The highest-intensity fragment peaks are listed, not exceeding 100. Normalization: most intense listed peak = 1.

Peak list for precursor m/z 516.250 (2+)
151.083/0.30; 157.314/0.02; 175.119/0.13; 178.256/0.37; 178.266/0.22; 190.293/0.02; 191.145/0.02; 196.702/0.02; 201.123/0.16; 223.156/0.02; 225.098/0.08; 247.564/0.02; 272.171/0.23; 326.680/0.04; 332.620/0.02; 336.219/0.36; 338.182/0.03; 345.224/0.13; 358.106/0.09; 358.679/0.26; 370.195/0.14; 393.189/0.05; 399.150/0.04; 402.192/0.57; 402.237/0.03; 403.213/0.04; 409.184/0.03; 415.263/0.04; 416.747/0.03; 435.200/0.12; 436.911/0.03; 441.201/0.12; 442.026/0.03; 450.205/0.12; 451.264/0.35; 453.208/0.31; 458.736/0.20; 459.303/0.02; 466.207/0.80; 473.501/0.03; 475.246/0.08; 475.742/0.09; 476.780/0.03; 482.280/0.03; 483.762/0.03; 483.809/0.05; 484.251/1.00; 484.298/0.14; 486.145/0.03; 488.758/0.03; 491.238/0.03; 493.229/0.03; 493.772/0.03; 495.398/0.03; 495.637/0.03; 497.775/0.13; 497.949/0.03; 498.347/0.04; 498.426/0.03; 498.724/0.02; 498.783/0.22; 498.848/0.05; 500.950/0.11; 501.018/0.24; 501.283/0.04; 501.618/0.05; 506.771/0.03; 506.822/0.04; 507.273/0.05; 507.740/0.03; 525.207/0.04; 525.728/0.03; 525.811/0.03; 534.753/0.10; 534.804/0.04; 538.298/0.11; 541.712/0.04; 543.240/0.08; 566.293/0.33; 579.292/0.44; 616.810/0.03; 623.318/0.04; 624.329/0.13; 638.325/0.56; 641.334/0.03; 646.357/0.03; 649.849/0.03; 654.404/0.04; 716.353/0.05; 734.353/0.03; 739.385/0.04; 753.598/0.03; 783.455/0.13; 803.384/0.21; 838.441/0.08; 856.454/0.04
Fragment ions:
175.119,y1
201.123,a2
326.680,y6-CH4SO++
338.182,internal ISH
358.679,y6++
370.195,y7-CH4SO++
393.189,y7-H2O++
402.192,y7++
409.184,y3
435.200,b4-H2O
451.264,internal ISHI
453.208,b4
458.736,y8++
466.207,y4
484.251,prec-CH4SO++
507.740,prec-NH3++
538.298,a5
566.293,b5
579.292,y5
623.318,b6
716.353,y6
739.385,y7-CH4SO
803.384,y7
ID: DISHIGSM[Oxidation]R, confident, 99%
Cleavages seen: 7 of 8; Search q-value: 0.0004; Protein match: Core histone macro-H2A.2 (MACROH2A2, Q9P0M6); Location: 203-211; Protein's organism: Homo sapiens; Precursor neutral mass: 1030.485 Da

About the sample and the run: Organism(s): Homo sapiens. Sample details: material: brain tumor tissue; clinical group: medulloblastoma; extract: HLA class I immunoprecipitation (W6/32). No protease step here; the peptides were measured undigested. The fragmentation method was CID, and the measurements were made on Orbitrap Fusion Lumos.